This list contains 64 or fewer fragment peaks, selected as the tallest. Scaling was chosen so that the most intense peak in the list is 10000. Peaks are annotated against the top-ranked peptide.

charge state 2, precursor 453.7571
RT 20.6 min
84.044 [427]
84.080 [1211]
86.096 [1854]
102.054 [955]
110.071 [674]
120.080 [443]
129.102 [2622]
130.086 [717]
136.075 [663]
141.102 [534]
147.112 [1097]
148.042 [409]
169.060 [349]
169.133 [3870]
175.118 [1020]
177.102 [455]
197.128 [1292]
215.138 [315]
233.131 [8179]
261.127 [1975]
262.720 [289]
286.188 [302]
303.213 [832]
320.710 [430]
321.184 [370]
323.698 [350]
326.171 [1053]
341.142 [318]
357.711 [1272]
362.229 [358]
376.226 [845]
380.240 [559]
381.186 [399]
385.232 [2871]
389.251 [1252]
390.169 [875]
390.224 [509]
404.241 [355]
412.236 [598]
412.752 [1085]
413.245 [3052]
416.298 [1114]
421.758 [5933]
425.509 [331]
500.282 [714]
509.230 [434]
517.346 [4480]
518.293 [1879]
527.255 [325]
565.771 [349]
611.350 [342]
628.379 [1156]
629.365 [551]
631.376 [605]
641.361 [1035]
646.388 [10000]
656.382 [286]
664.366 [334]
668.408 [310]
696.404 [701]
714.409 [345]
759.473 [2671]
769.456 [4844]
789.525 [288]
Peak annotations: 147.112 is y1 +K; 303.213 is y2 +R; 416.298 is y3 +L; 517.346 is y4 +T; 646.388 is y5 +E; 323.698 is y5^2; 759.473 is y6 +L; 380.240 is y6^2; 261.127 is b2 +M(+15.99)L; 390.169 is b3 +E; 129.102 is y1-H2O; 130.086 is y1-NH3; 286.188 is y2-NH3; 628.379 is y5-H2O; 629.365 is y5-NH3; 197.128 is b2-CH4SO; 326.171 is b3-CH4SO; 696.404 is b6-CH4SO; 233.131 is a2; 421.758 is parent-CH4SO^2; 215.138 is internal TL; 500.282 is internal ETLR; 84.044 is imm E-H2O; 84.080 is imm K-NH3; 86.096 is imm L/I; 102.054 is imm E
Leading candidate: M(+15.99)LETLRK
Confidence in the match: 99%
Modifications: oxidation on M1
Cleavages seen: 6 of 6
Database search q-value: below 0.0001
Precursor neutral mass: 905.500 Da

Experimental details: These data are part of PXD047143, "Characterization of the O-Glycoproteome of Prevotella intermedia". In terms of species, the sample is from Prevotella intermedia ATCC 25611 = DSM 20706. Conditions of this sample: strain: ATCC 25611. Digestion: trypsin. The instrument was Orbitrap Fusion Lumos.